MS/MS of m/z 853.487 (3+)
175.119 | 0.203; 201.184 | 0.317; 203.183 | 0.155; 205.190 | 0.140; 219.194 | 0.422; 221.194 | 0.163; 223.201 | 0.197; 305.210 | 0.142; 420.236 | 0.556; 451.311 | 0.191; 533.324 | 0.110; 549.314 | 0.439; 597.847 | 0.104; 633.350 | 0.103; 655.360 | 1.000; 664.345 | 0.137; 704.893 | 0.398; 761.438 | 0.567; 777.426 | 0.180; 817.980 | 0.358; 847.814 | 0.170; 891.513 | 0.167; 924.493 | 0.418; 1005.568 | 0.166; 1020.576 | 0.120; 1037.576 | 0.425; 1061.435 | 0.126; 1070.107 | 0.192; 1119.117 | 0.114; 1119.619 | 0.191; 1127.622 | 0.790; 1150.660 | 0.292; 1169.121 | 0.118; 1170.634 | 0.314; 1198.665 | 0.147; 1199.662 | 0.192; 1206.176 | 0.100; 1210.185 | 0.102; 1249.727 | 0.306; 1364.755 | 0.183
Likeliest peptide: (+304.21)-DVNK(+304.21)Q(+0.98)DVLLFIDNIFR
Posterior probability: 0.99
Modified residues: an iTRAQ 8-plex tag on the N-terminus, an iTRAQ 8-plex tag on K4 and deamidation on Q5
Elemental formula: C103[13C]14H188N28[15N]2O33
Intensity explained: 64%
Protein match: ATP synthase subunit beta, chloroplastic (atpB, A0T0D2)
Location: 246-261
Species: Phaeodactylum tricornutum
Precursor neutral mass: 2557.439 Da
Order not fixed by the main ion series: N13-F15
Peak assignments:
m/z 175.12: y1
m/z 305.21: intact tag
m/z 420.24: b1
m/z 533.32: b4^2+
m/z 549.31: y4
m/z 597.85: b5^2+
m/z 633.35: b3
m/z 655.36: b6^2+
m/z 664.35: y5
m/z 704.89: b7^2+
m/z 761.44: b8^2+
m/z 777.43: y6
m/z 817.98: b9^2+
m/z 847.81: parent-NH3^3+
m/z 891.51: b10^2+
m/z 924.49: y7
m/z 1005.57: b12^2+
m/z 1020.58: y14^2+
m/z 1037.58: y8
m/z 1070.11: y15^2+
m/z 1150.66: y9
m/z 1249.73: y10
m/z 1364.76: y11

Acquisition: The material is from Phaeodactylum tricornutum. Recorded for this sample: material: cells. The sample was digested using trypsin. Acquired on LTQ Orbitrap Velos.